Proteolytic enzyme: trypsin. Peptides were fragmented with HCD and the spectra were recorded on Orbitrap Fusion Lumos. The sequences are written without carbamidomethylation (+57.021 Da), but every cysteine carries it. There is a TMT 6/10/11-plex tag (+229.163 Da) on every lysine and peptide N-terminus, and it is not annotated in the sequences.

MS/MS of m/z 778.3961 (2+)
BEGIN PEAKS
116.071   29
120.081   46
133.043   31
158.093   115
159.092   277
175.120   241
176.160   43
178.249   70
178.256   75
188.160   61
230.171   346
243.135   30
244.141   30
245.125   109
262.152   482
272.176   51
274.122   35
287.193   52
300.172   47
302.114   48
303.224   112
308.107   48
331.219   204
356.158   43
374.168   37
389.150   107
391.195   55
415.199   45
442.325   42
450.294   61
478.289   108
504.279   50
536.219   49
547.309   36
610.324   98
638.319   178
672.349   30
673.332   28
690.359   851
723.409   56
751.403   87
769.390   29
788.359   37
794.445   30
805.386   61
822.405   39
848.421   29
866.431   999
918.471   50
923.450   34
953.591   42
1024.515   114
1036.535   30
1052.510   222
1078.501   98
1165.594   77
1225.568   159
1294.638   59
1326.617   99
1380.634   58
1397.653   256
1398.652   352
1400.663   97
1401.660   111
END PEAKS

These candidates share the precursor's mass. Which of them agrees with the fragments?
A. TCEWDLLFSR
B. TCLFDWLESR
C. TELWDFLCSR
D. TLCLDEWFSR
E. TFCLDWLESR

The peptide is TFCLDWLESR (E). Ion types: b and y; matched: 5 for A, 13 for B, 5 for C, 5 for D and 17 for E.

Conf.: near certain, 99%
Explained peaks:
mz,ion
120.081,imm(F)
133.043,imm(C(cam))
158.093,y1-NH3
159.092,imm(W)
175.120,y1
230.171,cleaved tag
243.135,int. LE
244.141,y2-H2O
245.125,y2-NH3
262.152,y2
272.176,int. WL-CO
274.122,int. CL
300.172,int. WL
302.114,int. DW
303.224,a1
308.107,int. FC
331.219,b1
374.168,y3-NH3
389.150,int. CLD
391.195,y3
415.199,int. LDW
450.294,a2
478.289,b2
504.279,y4
536.219,int. FCLD
610.324,a3
638.319,b3
672.349,y5-H2O
673.332,y5-NH3
690.359,y5
723.409,a4
751.403,b4
769.390,precursor-H2O 2+
788.359,y6-NH3
805.386,y6
848.421,b5-H2O
866.431,b5
918.471,y7
1024.515,a6
1052.510,b6
1078.501,y8
1165.594,b7
1225.568,y9
1294.638,b8